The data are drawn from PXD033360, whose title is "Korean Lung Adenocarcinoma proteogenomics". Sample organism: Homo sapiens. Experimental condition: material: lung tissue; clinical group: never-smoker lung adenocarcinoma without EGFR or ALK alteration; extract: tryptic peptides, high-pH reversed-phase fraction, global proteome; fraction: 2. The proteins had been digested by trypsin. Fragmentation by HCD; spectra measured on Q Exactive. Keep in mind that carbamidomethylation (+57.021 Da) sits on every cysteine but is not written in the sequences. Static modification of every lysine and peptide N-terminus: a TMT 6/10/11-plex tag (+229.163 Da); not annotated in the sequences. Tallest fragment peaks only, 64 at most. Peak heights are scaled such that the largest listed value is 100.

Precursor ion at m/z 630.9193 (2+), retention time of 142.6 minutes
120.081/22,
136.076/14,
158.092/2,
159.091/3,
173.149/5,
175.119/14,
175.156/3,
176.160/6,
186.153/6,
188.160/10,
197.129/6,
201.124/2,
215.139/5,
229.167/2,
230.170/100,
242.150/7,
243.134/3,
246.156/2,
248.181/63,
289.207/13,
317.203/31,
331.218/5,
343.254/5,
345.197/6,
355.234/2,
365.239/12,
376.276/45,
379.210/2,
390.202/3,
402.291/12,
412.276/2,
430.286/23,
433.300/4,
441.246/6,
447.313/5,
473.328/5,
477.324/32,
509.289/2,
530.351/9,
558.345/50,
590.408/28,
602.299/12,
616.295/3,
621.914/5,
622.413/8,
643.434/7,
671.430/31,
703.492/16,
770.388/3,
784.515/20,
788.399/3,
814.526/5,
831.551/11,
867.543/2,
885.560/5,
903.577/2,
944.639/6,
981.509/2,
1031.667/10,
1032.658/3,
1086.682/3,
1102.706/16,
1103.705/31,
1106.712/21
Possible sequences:
1) SLQLLTK, probability 0.80
2) SLQLITK, probability 0.20
Precursor neutral mass: 1259.824 Da
Fragment matches, assuming the first: 376.276 -> y_1 +K, 477.324 -> y_2 +T, 590.408 -> y_3 +L, 703.492 -> y_4 +L, 831.551 -> y_5 +Q, 944.639 -> y_6 +L, 317.203 -> b_1 +S, 430.286 -> b_2 +L, 558.345 -> b_3 +Q, 671.430 -> b_4 +L, 784.515 -> b_5 +L, 885.560 -> b_6 +T, 814.526 -> y_5-NH3, 412.276 -> b_2-H2O, 867.543 -> b_6-H2O, 289.207 -> a_1, 402.291 -> a_2, 530.351 -> a_3, 643.434 -> a_4, 621.914 -> p-H2O^2+, 197.129 -> int. LT-H2O, 215.139 -> int. LT, 242.150 -> int. LQ, 355.234 -> int. LQL, 230.170 -> whole tag